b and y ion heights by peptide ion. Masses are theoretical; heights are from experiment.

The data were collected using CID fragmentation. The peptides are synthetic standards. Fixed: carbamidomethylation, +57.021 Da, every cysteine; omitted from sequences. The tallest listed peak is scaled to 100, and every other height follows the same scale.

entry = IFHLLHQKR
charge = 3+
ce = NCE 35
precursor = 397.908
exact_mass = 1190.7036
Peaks
466.28;100.0 "y7++",
539.82;39.0 "y8++",
261.16;10.0 "b2+",
284.67;9.0 "y4++",
341.21;5.0 "y5++",
381.23;5.0 "b6++",
431.27;5.0 "y3+",
681.42;5.0 "y5+",
175.12;4.0 "y1+",
568.33;4.0 "y4+",
509.30;3.0 "b8++",
511.30;2.0 "b4+",
794.50;2.0 "y6+",
303.21;1.0 "y2+",
445.26;1.0 "b7++"
$$$$

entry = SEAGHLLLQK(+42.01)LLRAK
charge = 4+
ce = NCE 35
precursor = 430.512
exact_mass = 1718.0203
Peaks
501.66;100.0 "y13+++",
217.08;7.0 "b2+",
477.98;5.0 "y12+++",
458.97;4.0 "y11+++",
506.34;3.0 "y8++",
544.67;3.0 "y14+++",
619.42;3.0 "y10++",
413.28;2.0 "y10+++",
562.88;2.0 "y9++"
$$$$

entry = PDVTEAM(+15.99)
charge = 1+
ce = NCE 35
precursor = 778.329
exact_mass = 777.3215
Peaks
613.28;100.0 "b6+",
542.25;50.0 "b5+",
312.16;15.0 "b3+",
467.18;13.0 "y4+",
413.20;11.0 "b4+",
566.25;8.0 "y5+",
366.13;4.0 "y3+",
237.09;3.0 "y2+",
681.28;1.0 "y6+"
$$$$

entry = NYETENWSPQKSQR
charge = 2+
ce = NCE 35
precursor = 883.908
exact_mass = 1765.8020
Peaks
743.42;100.0 "y6+",
830.45;93.4 "y7+",
1130.57;44.7 "y9+",
1016.53;39.5 "y8+",
680.83;35.5 "y11++",
745.36;31.6 "y12++",
390.21;22.4 "y3+",
1360.66;19.7 "y11+",
1259.61;17.1 "y10+",
826.89;15.8 "y13++",
937.37;13.2 "b7+",
518.30;10.5 "y4+",
407.16;9.2 "b3+",
1024.40;7.9 "b8+",
565.79;6.6 "y9++",
1489.70;5.3 "y12+",
1592.70;5.3 "b13+",
278.11;3.9 "b2+",
630.31;3.9 "y10++",
637.25;3.9 "b5+",
751.29;3.9 "b6+",
303.18;2.6 "y2+",
508.20;2.6 "b4+",
646.36;2.6 "y5+",
1377.61;2.6 "b11+",
1464.64;2.6 "b12+",
689.31;1.3 "b11++",
732.82;1.3 "b12++",
1249.51;1.3 "b10+"
$$$$

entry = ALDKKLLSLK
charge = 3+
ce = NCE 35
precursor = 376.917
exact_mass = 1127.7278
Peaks
472.81;100.0 "y8++",
415.30;81.0 "y7++",
529.35;26.0 "y9++",
300.16;18.0 "b3+",
185.13;15.0 "b2+",
347.23;15.0 "y3+",
460.31;15.0 "y4+",
556.35;8.0 "b5+",
287.20;7.0 "y5++",
335.22;7.0 "b6++",
573.40;7.0 "y5+",
701.49;6.0 "y6+",
147.11;3.0 "y1+",
391.76;3.0 "b7++",
130.60;2.0 "y2++",
230.66;2.0 "y4++",
278.68;2.0 "b5++",
491.82;2.0 "b9++",
260.20;1.0 "y2+",
351.25;1.0 "y6++",
428.25;1.0 "b4+",
669.43;1.0 "b6+"
$$$$

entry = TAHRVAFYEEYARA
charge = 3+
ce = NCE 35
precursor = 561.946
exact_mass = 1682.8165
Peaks
538.27;100.0 "b9++",
756.37;98.4 "y12++",
609.30;74.2 "y5+",
738.34;71.2 "y6+",
473.75;63.6 "b8++",
480.26;56.1 "y4+",
392.22;42.4 "b7++",
783.43;37.9 "b7+",
602.79;36.4 "b10++",
687.84;33.3 "y11++",
318.68;27.3 "b6++",
901.41;24.2 "y7+",
636.36;21.2 "b6+",
317.19;19.7 "y3+",
524.74;19.7 "y8++",
451.21;18.2 "y7++",
684.32;16.7 "b11++",
946.49;12.1 "b8+",
1048.47;12.1 "y8+",
246.16;9.1 "y2+",
283.16;9.1 "b5++",
466.25;9.1 "b4+",
791.89;6.1 "y13++",
797.89;6.1 "b13++",
240.63;4.5 "y4++",
305.15;4.5 "y5++",
310.15;4.5 "b3+",
719.84;4.5 "b12++",
1075.53;4.5 "b9+",
173.09;3.0 "b2+",
233.63;3.0 "b4++",
369.67;3.0 "y6++",
565.32;1.5 "b5+"
$$$$

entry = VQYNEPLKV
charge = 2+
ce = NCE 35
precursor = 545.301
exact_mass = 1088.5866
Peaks
862.47;100.0 "y7+",
228.13;31.0 "b2+",
844.42;30.0 "b7+",
495.77;25.0 "y8++",
456.32;23.0 "y4+",
634.28;23.0 "b5+",
486.76;21.0 "b8++",
699.40;16.0 "y6+",
228.66;12.0 "y4++",
246.18;10.0 "y2+",
431.74;7.0 "y7++",
391.20;4.0 "b3+",
505.24;4.0 "b4+",
585.36;4.0 "y5+",
359.27;3.0 "y3+",
972.51;3.0 "b8+",
990.53;3.0 "y8+",
731.34;2.0 "b6+"
$$$$

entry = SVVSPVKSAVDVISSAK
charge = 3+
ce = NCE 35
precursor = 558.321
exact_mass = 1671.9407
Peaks
743.93;100.0 "y15++",
694.39;33.0 "y14++",
719.39;19.0 "y7+",
505.30;18.0 "y5+",
650.88;10.0 "y13++",
392.21;9.0 "y4+",
535.30;9.0 "b11++",
584.83;8.0 "b12++",
641.37;8.0 "b13++",
818.46;8.0 "y8+",
187.11;7.0 "b2+",
855.49;7.0 "b9+",
409.73;6.0 "y8++",
428.25;6.0 "b9++",
604.37;6.0 "y6+",
286.18;5.0 "b3+",
305.18;5.0 "y3+",
477.78;5.0 "b10++",
684.89;4.0 "b14++",
373.21;3.0 "b4+",
360.20;2.0 "y7++",
697.42;2.0 "b7+",
954.56;2.0 "b10+",
1069.59;2.0 "b11+",
763.92;1.0 "b16++",
784.46;1.0 "b8+"
$$$$

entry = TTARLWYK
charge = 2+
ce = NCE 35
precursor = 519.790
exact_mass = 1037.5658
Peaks
892.47;100.0 "b7+",
729.40;81.0 "b6+",
310.18;31.0 "y2+",
836.48;25.0 "y6+",
469.27;20.0 "y7++",
496.26;16.0 "y3+",
430.24;15.0 "b4+",
418.74;14.0 "y6++",
543.32;12.0 "b5+",
446.74;7.0 "b7++",
609.34;7.0 "y4+",
765.44;5.0 "y5+",
203.10;4.0 "b2+",
365.21;3.0 "b6++",
937.53;3.0 "y7+",
147.11;2.0 "y1+",
383.22;2.0 "y5++",
272.17;1.0 "b5++",
305.17;1.0 "y4++"
$$$$

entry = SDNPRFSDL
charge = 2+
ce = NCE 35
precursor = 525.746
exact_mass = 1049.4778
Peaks
734.38;100.0 "y6+",
424.72;64.0 "y7++",
460.20;59.0 "b8++",
848.43;58.0 "y7+",
804.36;32.0 "b7+",
919.39;24.0 "b8+",
203.07;22.0 "b2+",
247.13;22.0 "y2+",
717.33;20.0 "b6+",
570.26;17.0 "b5+",
481.23;16.0 "y4+",
317.11;10.0 "b3+",
482.23;9.0 "y8++",
637.33;6.0 "y5+",
334.16;5.0 "y3+",
359.17;3.0 "b6++",
367.70;2.0 "y6++",
402.69;2.0 "b7++",
414.16;1.0 "b4+",
963.45;1.0 "y8+"
$$$$